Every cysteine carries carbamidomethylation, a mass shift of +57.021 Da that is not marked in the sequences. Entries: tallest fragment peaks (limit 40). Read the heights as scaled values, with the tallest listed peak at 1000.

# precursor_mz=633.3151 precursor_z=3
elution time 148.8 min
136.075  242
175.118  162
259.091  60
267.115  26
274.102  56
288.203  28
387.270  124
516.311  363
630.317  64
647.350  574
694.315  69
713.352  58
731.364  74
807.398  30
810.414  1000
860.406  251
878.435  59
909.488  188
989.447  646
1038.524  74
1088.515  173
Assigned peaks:
imm(Y)	136.075
y1+	175.118
int EE	259.091
int DAS	274.102
y2+	288.203
y3+	387.270
y4+	516.311
b6+	630.317
y5+	647.350
b7-H2O+	713.352
b7+	731.364
y6+	810.414
b8+	860.406
y7+	909.488
b9+	989.447
y8+	1038.524
b10+	1088.515
Proposed peptide: VRDASTTEEVYMEVIR
Estimated confidence: 0.99
Alternative assignments: nothing close
PTMs: none
Molecular formula: C80H132N22O29S
Calculated mass: 1896.9251 Da
Intensity explained: 96%
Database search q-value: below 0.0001
Taxon: Pseudomonas putida
Residues the ladder does not order: V1-T6

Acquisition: The sample was prepared from Pseudomonas putida KT2440. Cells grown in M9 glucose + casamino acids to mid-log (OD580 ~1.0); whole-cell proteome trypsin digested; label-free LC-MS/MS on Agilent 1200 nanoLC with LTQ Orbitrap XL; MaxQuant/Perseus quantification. Recorded for this sample: strain: PaW85 (KT2440 isogenic); material: whole cells; genotype: rluA deletion; medium: M9 glucose + casamino acids; time: mid-log phase. Proteins were cut into peptides with trypsin. Measurements were performed with LTQ Orbitrap XL as the instrument.